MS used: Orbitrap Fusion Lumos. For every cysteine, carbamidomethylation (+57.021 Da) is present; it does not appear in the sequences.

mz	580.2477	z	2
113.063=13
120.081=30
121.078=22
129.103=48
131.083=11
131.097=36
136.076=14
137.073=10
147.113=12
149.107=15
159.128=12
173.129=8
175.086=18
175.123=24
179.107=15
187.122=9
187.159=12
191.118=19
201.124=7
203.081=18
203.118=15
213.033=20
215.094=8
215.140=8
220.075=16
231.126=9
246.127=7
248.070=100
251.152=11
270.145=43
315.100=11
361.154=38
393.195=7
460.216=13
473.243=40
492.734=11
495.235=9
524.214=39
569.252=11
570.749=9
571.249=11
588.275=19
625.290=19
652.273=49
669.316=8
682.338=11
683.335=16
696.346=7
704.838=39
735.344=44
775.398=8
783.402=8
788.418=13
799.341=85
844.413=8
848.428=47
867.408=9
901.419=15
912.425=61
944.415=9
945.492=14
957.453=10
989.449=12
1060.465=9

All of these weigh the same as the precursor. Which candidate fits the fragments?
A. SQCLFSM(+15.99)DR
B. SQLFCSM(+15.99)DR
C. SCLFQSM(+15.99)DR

C - SCLFQSM(+15.99)DR. Matched b and y ions per candidate: 3 for A, 3 for B and 6 for C.

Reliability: 99%
Peaks accounted for: 120.081 Imm-F, 220.075 a2+, 248.070 b2+, 361.154 b3+, 460.216 y4-CH4SO+, 524.214 y4+, 588.275 y5-CH4SO+, 652.273 y5+, 735.344 y6-CH4SO+, 799.341 y6+, 848.428 y7-CH4SO+, 912.425 y7+